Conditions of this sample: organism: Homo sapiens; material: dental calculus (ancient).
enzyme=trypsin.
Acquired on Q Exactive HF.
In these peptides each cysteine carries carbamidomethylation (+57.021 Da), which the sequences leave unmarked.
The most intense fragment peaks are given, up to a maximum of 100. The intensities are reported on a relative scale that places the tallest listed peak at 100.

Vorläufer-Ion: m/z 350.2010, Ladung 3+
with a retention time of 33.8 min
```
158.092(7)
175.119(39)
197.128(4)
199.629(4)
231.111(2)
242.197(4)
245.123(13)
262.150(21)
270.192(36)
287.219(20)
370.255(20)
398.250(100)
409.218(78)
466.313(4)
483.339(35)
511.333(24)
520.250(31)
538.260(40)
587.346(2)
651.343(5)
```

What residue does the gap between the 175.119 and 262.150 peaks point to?
Taking the difference yields 87.031, in agreement with serine (S), residue mass 87.032.

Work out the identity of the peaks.
175.119	y1 +R
262.150	y2 +S
409.218	y3 +F
538.260	y4 +E
651.343	y5 +I
270.192	b2 +RL
398.250	b3 +Q
199.629	b3^2
511.333	b4 +I
158.092	y1-NH3
245.123	y2-NH3
520.250	y4-H2O
242.197	a2
370.255	a3
483.339	a4

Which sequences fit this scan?
  RLQIEFSR (99%)